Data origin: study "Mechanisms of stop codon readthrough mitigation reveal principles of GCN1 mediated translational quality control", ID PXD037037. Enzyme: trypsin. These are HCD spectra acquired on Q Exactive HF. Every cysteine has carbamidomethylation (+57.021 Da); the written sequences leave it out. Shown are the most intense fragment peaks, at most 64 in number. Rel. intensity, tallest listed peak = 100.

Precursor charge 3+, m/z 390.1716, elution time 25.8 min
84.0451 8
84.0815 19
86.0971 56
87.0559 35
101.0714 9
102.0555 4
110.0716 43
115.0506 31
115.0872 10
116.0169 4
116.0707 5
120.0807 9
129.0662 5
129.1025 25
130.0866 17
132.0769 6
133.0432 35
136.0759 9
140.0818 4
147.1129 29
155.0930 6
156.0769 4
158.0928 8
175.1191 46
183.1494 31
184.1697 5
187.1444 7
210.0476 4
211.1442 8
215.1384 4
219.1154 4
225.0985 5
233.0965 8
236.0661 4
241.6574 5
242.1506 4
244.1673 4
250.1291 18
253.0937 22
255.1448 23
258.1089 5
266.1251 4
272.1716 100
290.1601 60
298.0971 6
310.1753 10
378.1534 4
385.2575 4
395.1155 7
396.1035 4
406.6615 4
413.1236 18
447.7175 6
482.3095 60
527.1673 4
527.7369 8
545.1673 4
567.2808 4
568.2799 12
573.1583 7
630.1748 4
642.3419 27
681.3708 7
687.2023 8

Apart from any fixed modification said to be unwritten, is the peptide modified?
None to report.

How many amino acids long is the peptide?
Number of residues: 10.

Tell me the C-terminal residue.
Arginine, written R.

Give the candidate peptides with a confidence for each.
GGCDHCPIPR [secure]

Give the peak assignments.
{"y2": 272.1716, "y4": 482.3095, "Imm-L/I": 86.0971, "y1": 175.1191, "Imm-H": 110.0716, "Imm-C(cam)": 133.0432, "a2": 87.0559, "b2": 115.0506, "int(PI-CO)": 183.1494, "y5": 642.3419, "y2-NH3": 255.1448, "int(DH)": 253.0937, "int(CDH)": 413.1236, "b6": 687.2023, "y8 2+": 527.7369, "y1-NH3": 158.0928, "int(PI)": 211.1442, "int(CDHC)": 573.1583, "int(HC)": 298.0971, "y7 2+": 447.7175, "int(DH-CO)": 225.0985, "y4 2+": 241.6574, "y3": 385.2575, "b5": 527.1673}

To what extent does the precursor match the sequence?
The mass error is +1.4 ppm, as the calculated m/z is 390.1711.

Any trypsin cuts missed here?
No site was missed.

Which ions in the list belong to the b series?
b2, b5 and b6.

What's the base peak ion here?
The annotation at m/z 272.1716 is y2, which stands for the last 2 residues (PR), charge 1+.